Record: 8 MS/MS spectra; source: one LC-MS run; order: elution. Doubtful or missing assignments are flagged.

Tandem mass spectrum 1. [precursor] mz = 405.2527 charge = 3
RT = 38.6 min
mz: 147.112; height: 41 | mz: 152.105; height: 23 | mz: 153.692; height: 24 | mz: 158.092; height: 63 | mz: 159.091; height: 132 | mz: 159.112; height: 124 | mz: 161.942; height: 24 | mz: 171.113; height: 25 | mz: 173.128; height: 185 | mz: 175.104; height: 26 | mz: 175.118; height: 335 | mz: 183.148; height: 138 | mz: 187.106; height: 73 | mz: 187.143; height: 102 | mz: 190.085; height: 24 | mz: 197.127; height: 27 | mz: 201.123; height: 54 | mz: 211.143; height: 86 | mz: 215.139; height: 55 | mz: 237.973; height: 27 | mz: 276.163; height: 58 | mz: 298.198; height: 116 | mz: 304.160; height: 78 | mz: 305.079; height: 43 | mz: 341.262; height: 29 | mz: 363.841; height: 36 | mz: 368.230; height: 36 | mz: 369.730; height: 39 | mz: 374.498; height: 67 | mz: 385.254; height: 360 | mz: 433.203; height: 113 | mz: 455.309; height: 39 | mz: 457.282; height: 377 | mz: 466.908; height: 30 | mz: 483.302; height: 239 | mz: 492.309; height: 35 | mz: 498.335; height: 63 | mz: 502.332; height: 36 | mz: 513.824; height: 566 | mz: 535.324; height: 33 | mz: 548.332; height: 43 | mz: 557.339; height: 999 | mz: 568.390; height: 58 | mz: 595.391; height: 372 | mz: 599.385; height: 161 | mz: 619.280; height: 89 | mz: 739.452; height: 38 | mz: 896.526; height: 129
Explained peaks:
y1	175.118
y4	502.332
y5	599.385
y8++	457.282
y9++	513.824
y10++	557.339
b2	187.106
y1-NH3	158.092
y6-NH3++	369.730
y8-NH3	896.526
y10-H2O++	548.332
a2	159.112
int LG	171.113
int SL-CO	173.128
int PI-CO	183.148
int IT-CO	187.143
int IT-H2O	197.127
int SL	201.123
int PI	211.143
int IT	215.139
Sequences that fit:
* VSLGTRPITLR selected as M+1, probability 99%
Order not shown by the fragments: G4-R6, I8-L10

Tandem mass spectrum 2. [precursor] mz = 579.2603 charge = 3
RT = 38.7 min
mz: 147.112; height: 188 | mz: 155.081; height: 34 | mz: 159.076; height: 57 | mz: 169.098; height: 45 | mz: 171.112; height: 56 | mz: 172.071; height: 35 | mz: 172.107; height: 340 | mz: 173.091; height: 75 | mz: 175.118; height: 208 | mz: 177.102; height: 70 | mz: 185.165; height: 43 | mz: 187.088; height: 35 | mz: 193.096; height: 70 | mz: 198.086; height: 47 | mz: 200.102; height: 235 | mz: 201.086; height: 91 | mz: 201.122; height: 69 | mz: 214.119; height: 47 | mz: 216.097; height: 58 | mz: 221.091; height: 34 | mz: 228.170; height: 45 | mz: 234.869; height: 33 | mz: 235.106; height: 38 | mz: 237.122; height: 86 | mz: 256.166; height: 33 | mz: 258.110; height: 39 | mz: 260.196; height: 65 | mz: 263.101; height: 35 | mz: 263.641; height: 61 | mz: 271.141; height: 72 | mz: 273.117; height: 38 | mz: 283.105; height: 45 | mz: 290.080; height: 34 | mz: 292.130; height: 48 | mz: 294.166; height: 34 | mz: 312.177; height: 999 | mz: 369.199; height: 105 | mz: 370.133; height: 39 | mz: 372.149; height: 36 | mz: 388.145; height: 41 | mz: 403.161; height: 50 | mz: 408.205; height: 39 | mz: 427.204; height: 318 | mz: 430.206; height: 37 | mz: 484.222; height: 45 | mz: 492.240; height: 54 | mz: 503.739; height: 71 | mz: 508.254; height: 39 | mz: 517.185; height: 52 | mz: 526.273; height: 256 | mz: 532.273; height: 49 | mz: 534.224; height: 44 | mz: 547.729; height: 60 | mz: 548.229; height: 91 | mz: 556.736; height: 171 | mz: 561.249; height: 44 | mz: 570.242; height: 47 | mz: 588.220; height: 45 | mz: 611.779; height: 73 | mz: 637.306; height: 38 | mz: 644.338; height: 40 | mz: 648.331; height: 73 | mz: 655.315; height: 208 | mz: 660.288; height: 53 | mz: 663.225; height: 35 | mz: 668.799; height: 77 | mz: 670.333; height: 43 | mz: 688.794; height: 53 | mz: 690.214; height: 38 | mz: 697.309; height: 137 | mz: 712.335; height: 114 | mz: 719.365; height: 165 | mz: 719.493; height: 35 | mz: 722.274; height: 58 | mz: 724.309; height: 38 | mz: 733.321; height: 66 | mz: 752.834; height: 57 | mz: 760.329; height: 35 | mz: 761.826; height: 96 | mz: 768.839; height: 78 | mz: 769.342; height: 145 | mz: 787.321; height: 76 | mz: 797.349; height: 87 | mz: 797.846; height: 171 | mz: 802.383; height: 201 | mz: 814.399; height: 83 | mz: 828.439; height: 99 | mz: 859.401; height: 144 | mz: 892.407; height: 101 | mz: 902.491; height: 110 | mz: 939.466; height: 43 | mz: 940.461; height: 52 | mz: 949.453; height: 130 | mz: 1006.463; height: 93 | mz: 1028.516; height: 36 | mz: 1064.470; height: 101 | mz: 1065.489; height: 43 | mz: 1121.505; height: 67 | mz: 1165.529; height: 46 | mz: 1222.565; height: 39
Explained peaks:
y1	175.118
y2	312.177
y3	427.204
y4	526.273
y4++	263.641
y5	655.315
y6	802.383
y7	949.453
y8	1064.470
y9	1165.529
y11++	668.799
y12++	733.321
y13++	768.839
b2	200.102
b3	271.141
b8	787.321
y2-H2O	294.166
y5-H2O	637.306
y11-NH3++	660.288
y12-H2O++	724.309
y13-NH3++	760.329
a2	172.107
int GN	172.071
int AE-CO	173.091
int NT-H2O	198.086
int AE	201.086
int NT	216.097
int DF-CO	235.106
int AEG	258.110
int DF	263.101
int GNT	273.117
int AEGN	372.149
int GNTD	388.145
y13++ isotope	769.342
Sequences that fit:
* [Carbamidomethyl]-AAAEGNTDFFEVDHR, probability 25%
* AAAEGNTDFFE[Carbamidomethyl]VDHR, probability 25%
* AAAEGNTD[Carbamidomethyl]FFEVDHR, probability 15%
The site of the modification is ambiguous.

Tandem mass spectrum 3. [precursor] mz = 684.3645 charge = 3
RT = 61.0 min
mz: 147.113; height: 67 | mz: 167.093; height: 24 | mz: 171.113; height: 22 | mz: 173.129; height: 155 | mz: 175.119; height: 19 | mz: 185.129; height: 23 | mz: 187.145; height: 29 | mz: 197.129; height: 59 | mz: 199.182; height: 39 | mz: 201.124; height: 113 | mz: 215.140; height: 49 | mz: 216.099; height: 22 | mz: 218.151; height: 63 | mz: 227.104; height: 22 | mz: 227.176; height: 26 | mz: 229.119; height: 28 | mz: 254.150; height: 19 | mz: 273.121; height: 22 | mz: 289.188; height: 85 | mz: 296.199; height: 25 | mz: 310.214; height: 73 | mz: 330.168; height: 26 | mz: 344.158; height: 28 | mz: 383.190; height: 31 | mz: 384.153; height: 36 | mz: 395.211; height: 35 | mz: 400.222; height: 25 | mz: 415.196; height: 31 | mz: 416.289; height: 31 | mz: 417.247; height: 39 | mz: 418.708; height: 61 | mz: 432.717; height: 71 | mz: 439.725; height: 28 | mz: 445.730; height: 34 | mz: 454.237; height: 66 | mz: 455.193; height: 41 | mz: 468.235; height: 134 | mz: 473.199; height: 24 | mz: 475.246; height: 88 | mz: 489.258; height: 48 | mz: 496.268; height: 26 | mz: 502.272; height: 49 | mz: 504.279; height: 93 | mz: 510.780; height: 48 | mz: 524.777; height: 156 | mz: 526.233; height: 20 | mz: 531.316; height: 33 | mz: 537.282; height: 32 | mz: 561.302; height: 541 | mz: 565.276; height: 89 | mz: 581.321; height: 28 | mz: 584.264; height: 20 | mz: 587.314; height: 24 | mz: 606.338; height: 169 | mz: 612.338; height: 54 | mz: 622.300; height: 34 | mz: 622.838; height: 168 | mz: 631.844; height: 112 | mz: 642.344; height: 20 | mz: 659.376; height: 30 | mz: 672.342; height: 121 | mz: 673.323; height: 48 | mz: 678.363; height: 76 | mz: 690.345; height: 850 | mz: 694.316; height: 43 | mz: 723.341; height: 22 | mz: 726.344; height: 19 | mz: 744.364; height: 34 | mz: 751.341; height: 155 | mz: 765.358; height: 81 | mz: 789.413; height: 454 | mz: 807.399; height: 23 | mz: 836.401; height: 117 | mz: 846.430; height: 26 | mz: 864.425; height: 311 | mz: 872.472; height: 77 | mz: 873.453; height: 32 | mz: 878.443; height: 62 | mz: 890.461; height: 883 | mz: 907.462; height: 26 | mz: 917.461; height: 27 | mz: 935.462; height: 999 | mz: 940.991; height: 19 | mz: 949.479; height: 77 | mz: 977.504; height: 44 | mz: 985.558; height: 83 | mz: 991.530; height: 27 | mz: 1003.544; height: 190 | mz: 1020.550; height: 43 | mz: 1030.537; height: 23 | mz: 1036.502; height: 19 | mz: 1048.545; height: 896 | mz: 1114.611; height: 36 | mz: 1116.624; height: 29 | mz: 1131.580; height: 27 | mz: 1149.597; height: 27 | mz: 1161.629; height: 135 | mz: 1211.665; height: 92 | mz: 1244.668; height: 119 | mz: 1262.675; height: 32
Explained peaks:
y1	147.113
y2	218.151
y3	289.188
y4	417.247
y5	504.279
y6	561.302
y7	690.345
y8	789.413
y8++	395.211
y9	890.461
y9++	445.730
y10	1003.544
y10++	502.272
y11	1116.624
y18++	940.991
b2	171.113
b5	565.276
b6	622.300
b7	751.341
b8	864.425
b8++	432.717
b9	935.462
b9++	468.235
b10	1048.545
b10++	524.777
b11	1161.629
b11++	581.321
b12	1262.675
b12++	631.844
y2-NH3	201.124
y4-NH3	400.222
y7-NH3	673.323
b10-H2O	1030.537
b12-H2O	1244.668
b12-H2O++	622.838
a5	537.282
a7	723.341
a9	907.462
a10	1020.550
precursor-H2O+++	678.363
int LA	185.129
int IT-CO	187.145
int IT-H2O	197.129
int LI-CO	199.182
int IT	215.140
int SQ	216.099
int LI	227.176
int VE	229.119
int GSQ	273.121
int TVE	330.168
int GSQA	344.158
Sequences that fit:
* AVAEH[Carbamidomethyl]GELALITVEGSQAAK, probability 60%
* AVAE[Carbamidomethyl]HGELALITVEGSQAAK, probability 15%
The site of the modification is ambiguous.

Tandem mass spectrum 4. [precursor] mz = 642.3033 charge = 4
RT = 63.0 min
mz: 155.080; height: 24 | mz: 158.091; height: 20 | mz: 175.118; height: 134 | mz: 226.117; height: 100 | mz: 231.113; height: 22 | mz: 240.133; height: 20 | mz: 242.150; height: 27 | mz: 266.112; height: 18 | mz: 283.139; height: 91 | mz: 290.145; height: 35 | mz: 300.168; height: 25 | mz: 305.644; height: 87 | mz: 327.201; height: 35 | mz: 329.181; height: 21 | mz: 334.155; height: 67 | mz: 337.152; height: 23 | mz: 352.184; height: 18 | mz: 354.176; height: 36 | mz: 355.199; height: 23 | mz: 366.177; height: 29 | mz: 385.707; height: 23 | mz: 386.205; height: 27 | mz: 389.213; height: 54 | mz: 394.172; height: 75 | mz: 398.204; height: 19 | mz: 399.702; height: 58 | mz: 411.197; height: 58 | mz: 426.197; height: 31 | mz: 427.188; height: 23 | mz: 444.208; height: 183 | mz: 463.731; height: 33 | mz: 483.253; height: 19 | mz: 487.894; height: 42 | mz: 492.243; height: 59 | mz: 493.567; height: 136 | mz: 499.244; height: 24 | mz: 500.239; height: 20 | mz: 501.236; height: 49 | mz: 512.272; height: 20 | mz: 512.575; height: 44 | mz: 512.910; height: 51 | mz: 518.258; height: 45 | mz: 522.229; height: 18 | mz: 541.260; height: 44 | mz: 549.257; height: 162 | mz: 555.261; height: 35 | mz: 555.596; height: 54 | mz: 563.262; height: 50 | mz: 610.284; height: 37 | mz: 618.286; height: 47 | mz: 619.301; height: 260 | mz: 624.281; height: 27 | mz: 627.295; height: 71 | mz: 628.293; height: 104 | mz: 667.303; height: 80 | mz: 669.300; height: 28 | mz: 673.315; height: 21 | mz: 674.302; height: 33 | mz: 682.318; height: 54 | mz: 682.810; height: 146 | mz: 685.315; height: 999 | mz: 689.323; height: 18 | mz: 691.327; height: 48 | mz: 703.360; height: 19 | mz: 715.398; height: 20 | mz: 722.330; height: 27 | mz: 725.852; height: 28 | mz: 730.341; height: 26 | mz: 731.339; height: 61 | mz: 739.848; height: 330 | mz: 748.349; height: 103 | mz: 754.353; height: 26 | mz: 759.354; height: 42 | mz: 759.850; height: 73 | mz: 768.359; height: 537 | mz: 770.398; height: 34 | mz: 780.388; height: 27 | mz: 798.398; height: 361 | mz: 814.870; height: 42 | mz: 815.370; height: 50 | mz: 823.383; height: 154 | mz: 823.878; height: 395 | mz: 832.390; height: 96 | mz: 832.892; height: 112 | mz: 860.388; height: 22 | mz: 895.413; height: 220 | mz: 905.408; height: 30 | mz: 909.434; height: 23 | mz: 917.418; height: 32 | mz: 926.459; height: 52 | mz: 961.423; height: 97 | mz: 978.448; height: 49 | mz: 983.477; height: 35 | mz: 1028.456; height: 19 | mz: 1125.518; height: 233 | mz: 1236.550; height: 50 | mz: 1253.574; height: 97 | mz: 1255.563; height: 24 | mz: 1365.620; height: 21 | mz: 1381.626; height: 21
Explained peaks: no ion series assigned
Sequences that fit: no peptide assigned

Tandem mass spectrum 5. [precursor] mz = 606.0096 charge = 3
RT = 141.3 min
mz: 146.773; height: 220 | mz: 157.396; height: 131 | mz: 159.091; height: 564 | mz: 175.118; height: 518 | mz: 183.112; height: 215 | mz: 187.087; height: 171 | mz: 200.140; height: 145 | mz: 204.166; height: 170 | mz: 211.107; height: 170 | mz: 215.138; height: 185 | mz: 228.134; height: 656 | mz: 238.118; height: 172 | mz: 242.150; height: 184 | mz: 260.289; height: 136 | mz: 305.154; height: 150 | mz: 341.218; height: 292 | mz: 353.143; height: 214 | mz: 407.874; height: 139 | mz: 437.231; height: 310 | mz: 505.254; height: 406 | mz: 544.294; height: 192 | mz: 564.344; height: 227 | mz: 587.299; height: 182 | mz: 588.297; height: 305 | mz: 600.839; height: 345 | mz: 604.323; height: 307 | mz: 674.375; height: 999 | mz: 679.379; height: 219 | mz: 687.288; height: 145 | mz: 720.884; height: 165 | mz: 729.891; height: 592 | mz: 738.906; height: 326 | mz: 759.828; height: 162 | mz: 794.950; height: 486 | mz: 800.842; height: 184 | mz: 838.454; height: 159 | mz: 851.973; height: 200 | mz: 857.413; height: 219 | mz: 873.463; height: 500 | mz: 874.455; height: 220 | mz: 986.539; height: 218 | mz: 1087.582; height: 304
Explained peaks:
y1	175.118
y4	564.344
y5	679.379
y6	873.463
y6++	437.231
y7	986.539
y8	1087.582
y8++	544.294
y9++	600.839
y10++	674.375
y12++	794.950
y13++	851.973
b2	228.134
b3	341.218
y11-NH3++	729.891
b2-NH3	211.107
a2	200.140
int LT	215.138
int LQ	242.150
Sequences that fit:
* LNLQFLTLH[Carbamidomethyl]DYLLR, probability 90%
Error: +1.5 ppm
Order not shown by the fragments: Y11-L13

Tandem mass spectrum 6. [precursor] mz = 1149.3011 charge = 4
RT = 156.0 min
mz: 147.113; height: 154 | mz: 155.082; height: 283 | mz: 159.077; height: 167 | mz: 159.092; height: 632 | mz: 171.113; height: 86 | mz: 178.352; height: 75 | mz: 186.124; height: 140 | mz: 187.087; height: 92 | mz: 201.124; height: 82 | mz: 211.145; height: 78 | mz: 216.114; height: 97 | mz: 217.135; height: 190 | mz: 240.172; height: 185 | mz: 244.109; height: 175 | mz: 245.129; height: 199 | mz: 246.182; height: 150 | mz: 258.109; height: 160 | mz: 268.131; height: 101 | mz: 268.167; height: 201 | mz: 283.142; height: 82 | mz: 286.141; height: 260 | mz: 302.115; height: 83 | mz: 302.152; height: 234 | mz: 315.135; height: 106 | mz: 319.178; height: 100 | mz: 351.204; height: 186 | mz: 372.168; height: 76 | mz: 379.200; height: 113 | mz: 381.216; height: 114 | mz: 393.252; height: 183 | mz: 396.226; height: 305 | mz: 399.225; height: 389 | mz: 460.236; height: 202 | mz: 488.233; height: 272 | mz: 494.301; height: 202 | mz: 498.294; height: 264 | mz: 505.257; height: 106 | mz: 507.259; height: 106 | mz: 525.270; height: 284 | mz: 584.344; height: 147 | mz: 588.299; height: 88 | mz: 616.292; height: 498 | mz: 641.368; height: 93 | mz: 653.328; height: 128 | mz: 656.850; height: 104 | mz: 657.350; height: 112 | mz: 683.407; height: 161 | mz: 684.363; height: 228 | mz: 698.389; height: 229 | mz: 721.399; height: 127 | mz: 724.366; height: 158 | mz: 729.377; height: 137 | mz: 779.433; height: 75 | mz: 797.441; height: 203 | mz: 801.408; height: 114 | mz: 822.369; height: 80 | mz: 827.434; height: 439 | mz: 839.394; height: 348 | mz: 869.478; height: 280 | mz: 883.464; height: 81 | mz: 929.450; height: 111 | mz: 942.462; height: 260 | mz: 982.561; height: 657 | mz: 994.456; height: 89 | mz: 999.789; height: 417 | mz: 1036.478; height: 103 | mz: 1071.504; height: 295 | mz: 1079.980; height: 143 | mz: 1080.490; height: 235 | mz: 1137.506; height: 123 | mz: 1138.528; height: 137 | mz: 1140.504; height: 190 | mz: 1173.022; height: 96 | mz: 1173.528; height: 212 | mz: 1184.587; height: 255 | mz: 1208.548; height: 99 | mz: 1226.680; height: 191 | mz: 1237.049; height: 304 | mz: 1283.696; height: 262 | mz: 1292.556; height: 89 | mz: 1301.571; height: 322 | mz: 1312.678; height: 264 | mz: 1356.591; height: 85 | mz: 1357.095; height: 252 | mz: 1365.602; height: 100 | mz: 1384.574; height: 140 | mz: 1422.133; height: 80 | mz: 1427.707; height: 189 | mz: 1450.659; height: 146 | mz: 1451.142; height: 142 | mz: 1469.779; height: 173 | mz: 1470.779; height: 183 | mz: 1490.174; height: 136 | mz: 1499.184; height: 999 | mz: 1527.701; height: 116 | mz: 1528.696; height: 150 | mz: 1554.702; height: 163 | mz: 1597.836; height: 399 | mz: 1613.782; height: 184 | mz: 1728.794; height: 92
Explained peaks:
y1	147.113
y2	246.182
y3	393.252
y4	494.301
y5	641.368
y6	698.389
y7	827.434
y8	942.462
y9	1071.504
y10	1184.587
y11	1312.678
y11++	656.850
y12	1427.707
y13	1613.782
y14	1728.794
y17++	1079.980
y18++	1137.506
y19++	1173.022
y20++	1208.548
y21++	1237.049
y22++	1301.571
y23++	1365.602
y24++	1422.133
y25++	1450.659
y26++	1499.184
y26+++	999.789
b2	186.124
b6	584.344
b7	683.407
b8	869.478
b9	982.561
b11	1226.680
b12	1283.696
b13	1469.779
b14	1597.836
y22-H2O++	1292.556
y23-H2O++	1356.591
y23-NH3++	1357.095
y26-H2O++	1490.174
y27-NH3++	1554.702
int PG	155.082
int GI	171.113
int SL	201.124
int LP	211.145
int GW-CO	216.114
int PF-CO	217.135
int GW	244.109
int PF	245.129
int QE	258.109
int VE[Carbamidomethyl]-H2O	268.131
int PGI	268.167
int QPG	283.142
int VE[Carbamidomethyl]	286.141
int DW	302.115
int PFG	302.152
int GWQ	372.168
int LVE[Carbamidomethyl]-H2O	381.216
int QPGI	396.226
int LVE[Carbamidomethyl]	399.225
int PFGW	488.233
int PTSLV	498.294
int PGIQE	525.270
int PFGWQ	616.292
int PTSLVE[Carbamidomethyl]	684.363
Imm-W	159.092
y11++ isotope	657.350
y17++ isotope	1080.490
y19++ isotope	1173.528
b13 isotope	1470.779
Sequences that fit:
* GKPTSLVE[Carbamidomethyl]LPFGWQPGIQEGAADWDEDWDKLEDEGFTFVK, probability 90%
Error: +2.2 ppm
Order not shown by the fragments: G1-K2, P3-L6, P10-F11, W24-E26

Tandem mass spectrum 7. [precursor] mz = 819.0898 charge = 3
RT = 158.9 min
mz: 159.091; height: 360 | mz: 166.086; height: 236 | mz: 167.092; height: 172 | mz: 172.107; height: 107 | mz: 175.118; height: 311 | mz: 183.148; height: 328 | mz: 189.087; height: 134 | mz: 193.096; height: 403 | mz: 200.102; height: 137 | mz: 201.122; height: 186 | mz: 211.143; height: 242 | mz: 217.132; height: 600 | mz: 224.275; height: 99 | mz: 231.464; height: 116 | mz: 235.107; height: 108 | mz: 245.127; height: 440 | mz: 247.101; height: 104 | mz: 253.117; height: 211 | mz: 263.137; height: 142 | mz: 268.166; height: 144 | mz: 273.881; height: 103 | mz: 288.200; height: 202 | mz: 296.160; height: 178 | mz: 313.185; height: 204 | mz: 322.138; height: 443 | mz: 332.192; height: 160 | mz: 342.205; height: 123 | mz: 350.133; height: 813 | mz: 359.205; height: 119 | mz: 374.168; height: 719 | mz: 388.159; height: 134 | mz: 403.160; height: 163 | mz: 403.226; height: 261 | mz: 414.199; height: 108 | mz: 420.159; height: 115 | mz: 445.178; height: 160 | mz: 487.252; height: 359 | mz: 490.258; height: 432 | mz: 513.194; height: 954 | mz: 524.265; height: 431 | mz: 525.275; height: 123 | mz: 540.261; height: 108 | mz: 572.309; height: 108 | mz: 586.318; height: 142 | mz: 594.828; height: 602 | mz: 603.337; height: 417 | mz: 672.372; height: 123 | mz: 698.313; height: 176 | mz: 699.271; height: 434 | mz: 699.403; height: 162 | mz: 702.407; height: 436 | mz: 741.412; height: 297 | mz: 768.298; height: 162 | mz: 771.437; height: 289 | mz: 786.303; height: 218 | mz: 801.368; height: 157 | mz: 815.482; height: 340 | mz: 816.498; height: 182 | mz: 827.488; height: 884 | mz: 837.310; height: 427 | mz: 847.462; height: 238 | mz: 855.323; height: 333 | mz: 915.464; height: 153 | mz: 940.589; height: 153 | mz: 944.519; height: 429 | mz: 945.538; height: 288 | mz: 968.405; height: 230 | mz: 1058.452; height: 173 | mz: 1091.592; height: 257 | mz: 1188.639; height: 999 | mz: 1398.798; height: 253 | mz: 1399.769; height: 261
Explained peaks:
y3	332.192
y4	403.226
y5	490.258
y6	603.337
y7	702.407
y8	815.482
y10	1091.592
y11	1188.639
y11++	594.828
y13	1398.798
b2	350.133
b3	513.194
b4	699.271
b5	786.303
y6-NH3	586.318
b5-H2O	768.298
b6-H2O	855.323
b7-H2O	968.405
a1	193.096
a2	322.138
int PL-CO	183.148
int SL	201.122
int PL	211.143
int PF-CO	217.132
int PF	245.127
int PFE	374.168
int LPFE	487.252
int PFEIVL	699.403
Imm-W	159.091
Sequences that fit:
* [Carbamidomethyl]-YEYWSSLAPLPFEIVLSAGQK, probability 65%
* YE[Carbamidomethyl]YWSSLAPLPFEIVLSAGQK, probability 5%
The site of the modification is ambiguous.

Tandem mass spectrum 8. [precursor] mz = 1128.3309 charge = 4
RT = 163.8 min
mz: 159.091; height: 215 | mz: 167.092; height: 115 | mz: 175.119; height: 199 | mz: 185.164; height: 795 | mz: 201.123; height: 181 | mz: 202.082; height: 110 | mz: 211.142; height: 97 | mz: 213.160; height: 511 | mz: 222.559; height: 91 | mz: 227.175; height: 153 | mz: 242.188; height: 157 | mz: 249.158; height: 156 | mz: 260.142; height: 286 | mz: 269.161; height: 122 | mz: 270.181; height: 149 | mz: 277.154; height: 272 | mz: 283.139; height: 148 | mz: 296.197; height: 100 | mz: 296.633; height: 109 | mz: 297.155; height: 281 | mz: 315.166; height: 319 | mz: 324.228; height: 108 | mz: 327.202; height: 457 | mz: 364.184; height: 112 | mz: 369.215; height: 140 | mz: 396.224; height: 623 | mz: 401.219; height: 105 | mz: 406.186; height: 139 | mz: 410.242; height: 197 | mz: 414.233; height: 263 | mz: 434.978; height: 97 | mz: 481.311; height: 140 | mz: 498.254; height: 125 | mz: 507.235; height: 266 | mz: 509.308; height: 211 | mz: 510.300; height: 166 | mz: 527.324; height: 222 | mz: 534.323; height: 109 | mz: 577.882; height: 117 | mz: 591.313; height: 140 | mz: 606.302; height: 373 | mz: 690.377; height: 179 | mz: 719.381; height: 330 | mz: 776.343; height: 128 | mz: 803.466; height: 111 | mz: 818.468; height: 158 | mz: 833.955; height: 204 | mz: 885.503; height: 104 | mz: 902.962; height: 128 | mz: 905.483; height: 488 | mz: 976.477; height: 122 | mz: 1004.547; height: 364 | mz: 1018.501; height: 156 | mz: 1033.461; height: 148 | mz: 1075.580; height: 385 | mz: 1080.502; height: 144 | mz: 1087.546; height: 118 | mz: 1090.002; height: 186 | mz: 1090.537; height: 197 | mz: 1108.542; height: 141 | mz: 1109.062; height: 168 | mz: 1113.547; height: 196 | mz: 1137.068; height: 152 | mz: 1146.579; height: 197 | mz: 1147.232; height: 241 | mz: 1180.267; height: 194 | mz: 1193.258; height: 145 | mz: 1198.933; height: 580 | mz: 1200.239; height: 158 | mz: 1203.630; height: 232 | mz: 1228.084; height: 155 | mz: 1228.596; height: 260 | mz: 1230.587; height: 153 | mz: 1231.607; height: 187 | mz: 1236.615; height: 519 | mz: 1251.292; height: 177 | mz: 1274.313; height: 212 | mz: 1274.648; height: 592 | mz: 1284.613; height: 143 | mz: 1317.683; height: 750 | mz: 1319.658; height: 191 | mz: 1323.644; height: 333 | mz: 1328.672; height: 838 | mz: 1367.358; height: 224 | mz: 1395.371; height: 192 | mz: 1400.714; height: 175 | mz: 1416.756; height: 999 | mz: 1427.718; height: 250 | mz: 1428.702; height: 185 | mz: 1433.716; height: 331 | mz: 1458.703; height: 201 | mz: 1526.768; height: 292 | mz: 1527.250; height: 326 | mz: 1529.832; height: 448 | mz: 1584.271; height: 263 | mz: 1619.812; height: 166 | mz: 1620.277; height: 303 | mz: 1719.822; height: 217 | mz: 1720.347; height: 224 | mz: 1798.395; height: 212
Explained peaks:
y1	175.119
y3	406.186
y4	507.235
y5	606.302
y6	719.381
y7	818.468
y8	905.483
y9	1004.547
y10	1075.580
y11	1203.630
y12	1317.683
y13	1416.756
y14	1529.832
y15++	833.955
y19++	1137.068
y24++	1400.714
y26++	1526.768
y27++	1584.271
y28++	1619.812
y30++	1719.822
y32+++	1198.933
y33+++	1236.615
y34+++	1274.313
y35+++	1328.672
y37+++	1395.371
b2	213.160
b3	327.202
b4	414.233
b5	527.324
b6	690.377
b7	803.466
b33+++	1231.607
y7-NH3++	401.219
b4-H2O	396.224
b5-H2O	509.308
b5-NH3	510.300
a2	185.164
int SI	201.123
int NS	202.082
int IL	227.175
int IY-CO	249.158
int LGV	270.181
int IY	277.154
int NSI-H2O	297.155
int NSI	315.166
int SIY	364.184
y34+++ isotope	1274.648
Sequences that fit:
* LVNSIYILGVTVADHDNSINVFE[Carbamidomethyl]C[Carbamidomethyl]IHIVNQAVSVIVTAC[Carbamidomethyl]R, probability 20%
* LVNSIYILGVTVADHDNSINVFEC[Carbamidomethyl]IH[Carbamidomethyl]IVNQAVSVIVTAC[Carbamidomethyl]R, probability 10%
* LVNSIYILGVTVADH[Carbamidomethyl]DNSINVFEC[Carbamidomethyl]IHIVNQAVSVIVTAC[Carbamidomethyl]R, probability 5%
The site of the modification is ambiguous.

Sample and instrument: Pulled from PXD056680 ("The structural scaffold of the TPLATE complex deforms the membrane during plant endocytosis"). Organism(s): Arabidopsis thaliana. The study determines the structure and flexibility of the plant TPLATE endocytic complex by integrative structural approaches including crosslinking mass spectrometry. Purified TPLATE complex crosslinked with DSSO in solution, reduced, alkylated, Trypsin/LysC digested; nanoLC on 50 cm μPAC C18 column, Orbitrap Fusion Lumos data-dependent acquisition with stepped HCD. Digestion was done with trypsin.